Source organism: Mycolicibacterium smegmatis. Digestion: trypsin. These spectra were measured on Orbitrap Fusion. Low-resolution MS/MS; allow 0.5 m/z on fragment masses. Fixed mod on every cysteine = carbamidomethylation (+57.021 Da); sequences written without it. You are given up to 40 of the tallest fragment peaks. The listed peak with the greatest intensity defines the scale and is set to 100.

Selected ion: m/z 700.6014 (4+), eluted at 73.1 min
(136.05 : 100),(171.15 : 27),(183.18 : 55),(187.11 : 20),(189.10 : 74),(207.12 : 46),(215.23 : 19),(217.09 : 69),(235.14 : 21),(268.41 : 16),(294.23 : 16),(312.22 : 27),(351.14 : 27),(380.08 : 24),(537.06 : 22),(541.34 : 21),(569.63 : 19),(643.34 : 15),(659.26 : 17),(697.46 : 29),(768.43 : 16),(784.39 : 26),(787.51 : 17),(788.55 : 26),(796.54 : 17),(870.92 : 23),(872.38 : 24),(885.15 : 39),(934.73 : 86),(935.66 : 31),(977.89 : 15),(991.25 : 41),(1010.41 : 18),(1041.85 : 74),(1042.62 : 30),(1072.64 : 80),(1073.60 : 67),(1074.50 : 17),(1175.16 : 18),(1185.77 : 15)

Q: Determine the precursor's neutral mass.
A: The calculation (m/z − 1.00728) × 4 returns 2798.376 Da.

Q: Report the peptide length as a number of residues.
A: Number of residues: 25.

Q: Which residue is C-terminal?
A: Lysine, written K.

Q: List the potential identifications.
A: SEYAGPITIVSDEDHLPYDRPPLSK
Confidence in the match: secure, 99%

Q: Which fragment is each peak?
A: Y immonium = 136.05, y16++ = 934.73, y9 = 1072.64, y18++ = 1041.85, a2 = 189.10, b2 = 217.09, y9 13C = 1073.60, y17++ = 991.25, y15++ = 885.15, y6 = 697.46, y13++ = 784.39, b3 = 380.08, y9++ = 537.06, y5 = 541.34, y21++ = 1175.16, y10 = 1185.77